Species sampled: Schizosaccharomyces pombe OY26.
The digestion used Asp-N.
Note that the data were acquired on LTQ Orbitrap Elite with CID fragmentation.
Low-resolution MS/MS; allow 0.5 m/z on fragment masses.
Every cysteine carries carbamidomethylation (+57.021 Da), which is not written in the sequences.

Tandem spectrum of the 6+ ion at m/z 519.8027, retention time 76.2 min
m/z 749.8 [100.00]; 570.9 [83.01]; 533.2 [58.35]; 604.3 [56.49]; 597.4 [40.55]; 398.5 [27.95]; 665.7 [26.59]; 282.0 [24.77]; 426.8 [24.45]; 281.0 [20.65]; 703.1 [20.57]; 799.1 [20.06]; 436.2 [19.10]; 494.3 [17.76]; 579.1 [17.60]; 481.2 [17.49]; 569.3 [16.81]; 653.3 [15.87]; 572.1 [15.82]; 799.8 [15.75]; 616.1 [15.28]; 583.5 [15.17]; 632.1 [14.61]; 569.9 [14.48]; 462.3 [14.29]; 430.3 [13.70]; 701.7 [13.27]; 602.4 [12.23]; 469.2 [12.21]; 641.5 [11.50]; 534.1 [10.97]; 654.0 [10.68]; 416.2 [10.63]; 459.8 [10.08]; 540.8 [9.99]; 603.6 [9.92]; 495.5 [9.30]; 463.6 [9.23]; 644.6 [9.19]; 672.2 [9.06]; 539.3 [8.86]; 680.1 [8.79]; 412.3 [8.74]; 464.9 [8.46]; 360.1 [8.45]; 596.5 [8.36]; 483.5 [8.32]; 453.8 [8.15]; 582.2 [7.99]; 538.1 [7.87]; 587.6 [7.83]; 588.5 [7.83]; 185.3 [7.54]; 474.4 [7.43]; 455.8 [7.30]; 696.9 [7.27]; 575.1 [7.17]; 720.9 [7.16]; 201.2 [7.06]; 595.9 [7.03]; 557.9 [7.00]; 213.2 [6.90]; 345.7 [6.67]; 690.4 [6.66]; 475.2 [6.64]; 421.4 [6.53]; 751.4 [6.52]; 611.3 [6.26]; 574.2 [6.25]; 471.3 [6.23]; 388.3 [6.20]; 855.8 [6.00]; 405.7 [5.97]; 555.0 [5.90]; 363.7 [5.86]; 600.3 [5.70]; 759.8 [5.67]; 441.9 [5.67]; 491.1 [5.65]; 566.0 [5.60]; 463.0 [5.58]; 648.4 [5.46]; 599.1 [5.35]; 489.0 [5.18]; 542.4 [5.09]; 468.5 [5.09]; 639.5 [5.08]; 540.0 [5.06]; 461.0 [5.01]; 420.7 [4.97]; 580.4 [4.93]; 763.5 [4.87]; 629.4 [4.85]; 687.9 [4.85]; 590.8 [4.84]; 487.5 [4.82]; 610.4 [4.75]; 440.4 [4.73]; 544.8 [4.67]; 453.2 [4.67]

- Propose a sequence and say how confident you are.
  #1 DSKVPKADVHDIVLVGGSTRIPKVQRLVS: 0.99

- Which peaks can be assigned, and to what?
  * 412.3 = b(4)-H2O or b(8)-H2O++
* 430.3 = b(4)
* 474.4 = y(4)
* 533.2 = y(15)+++
* 539.3 = b(10)++
* 570.9 = y(16)+++
* 602.4 = y(5)
* 653.3 = b(12)++
* 703.1 = b(13)++
* 749.8 = y(14)++
* 799.1 = y(15)++

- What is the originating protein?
  Ribosome-associated molecular chaperone sks2 (sks2, Q10284), residues 325 to 353.